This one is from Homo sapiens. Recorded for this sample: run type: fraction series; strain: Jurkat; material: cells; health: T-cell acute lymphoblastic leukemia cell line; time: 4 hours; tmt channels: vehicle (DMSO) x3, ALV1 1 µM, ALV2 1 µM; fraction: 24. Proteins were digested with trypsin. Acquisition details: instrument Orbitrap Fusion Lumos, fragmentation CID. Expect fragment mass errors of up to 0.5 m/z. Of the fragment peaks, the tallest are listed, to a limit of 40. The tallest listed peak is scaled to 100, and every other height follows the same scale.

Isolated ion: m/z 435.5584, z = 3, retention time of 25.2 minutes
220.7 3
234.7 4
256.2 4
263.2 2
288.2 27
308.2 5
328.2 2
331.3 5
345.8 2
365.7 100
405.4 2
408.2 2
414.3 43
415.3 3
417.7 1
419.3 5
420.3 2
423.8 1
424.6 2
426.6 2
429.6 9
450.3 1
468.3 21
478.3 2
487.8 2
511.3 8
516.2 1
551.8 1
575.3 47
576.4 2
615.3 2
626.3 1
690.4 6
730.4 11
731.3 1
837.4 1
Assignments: 478.3: y(4), 575.3: y(5), 288.2: y(5)^2+, 690.4: y(6), 345.8: y(6)^2+, 837.4: y(7), 419.3: y(7)^2+, 468.3: b(2), 234.7: b(2)^2+, 308.2: b(3)^2+, 730.4: b(4), 365.7: b(4)^2+, 414.3: b(5)^2+, 256.2: y(2)-18, 429.6: precursor-18^3+, 576.4: y(5) isotope, 731.3: b(4) isotope
Hits:
  [TMT6plex]-THFDPM[Oxidation]GVR, probability 99%
Precursor mass error: -0.9 ppm; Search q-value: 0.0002; Source protein: tRNA (guanine(27)-N(2))-dimethyltransferase (TRMT1L, Q7Z2T5); Location: 668-676; Protein's organism: Homo sapiens; Measured neutral mass: 1303.653 Da; Order taken from the database: T1-H2, M6-R9